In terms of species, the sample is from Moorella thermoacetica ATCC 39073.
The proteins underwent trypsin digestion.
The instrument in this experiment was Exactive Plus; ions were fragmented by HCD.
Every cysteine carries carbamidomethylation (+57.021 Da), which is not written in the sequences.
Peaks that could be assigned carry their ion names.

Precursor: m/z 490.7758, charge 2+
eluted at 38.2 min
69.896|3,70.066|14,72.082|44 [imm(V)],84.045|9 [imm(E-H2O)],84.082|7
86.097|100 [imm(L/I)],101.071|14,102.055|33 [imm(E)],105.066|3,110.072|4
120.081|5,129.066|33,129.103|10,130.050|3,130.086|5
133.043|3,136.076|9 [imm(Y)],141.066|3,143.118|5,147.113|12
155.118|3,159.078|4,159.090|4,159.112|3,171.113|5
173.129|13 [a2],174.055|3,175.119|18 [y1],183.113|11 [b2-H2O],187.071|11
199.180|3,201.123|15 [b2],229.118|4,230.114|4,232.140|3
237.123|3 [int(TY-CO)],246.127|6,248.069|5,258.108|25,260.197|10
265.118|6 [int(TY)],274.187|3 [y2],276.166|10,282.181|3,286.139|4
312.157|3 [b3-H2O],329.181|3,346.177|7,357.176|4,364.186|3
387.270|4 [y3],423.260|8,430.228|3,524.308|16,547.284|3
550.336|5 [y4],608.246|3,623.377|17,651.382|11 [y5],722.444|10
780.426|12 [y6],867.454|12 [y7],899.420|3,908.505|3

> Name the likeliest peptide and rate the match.
#1 LSETYLVR - very high, 99%
Probably co-isolated: AGEVVTYLK, 2+, precursor 490.28. Ions: 129.07 b2; 147.11 y1; 258.11 b3; 260.20 y2; 357.18 b4; 423.26 y3; 524.31 y4; 623.38 y5; 722.44 y6; 908.51 y8